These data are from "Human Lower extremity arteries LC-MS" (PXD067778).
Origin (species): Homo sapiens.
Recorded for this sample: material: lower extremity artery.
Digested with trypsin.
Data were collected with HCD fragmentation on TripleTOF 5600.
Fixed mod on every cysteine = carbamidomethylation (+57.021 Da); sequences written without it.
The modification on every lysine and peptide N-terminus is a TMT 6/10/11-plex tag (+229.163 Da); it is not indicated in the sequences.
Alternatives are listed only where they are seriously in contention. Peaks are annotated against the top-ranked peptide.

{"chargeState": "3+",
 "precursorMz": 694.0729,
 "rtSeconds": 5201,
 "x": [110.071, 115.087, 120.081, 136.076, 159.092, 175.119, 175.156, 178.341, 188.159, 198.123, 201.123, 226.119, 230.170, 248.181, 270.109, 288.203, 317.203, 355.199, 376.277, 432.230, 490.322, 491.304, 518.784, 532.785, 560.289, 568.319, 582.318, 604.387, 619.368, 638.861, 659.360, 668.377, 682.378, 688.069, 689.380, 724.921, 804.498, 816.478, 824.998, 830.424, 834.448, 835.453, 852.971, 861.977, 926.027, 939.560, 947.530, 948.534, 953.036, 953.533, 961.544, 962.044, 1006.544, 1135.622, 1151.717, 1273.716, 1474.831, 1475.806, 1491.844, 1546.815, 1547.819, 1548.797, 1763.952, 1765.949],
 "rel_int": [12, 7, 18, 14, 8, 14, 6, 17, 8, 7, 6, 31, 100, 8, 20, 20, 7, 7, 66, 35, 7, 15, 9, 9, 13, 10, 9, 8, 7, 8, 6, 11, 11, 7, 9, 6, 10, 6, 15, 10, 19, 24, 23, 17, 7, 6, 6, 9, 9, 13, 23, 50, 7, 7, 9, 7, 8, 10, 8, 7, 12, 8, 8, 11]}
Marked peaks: none made
Sequence: no confident match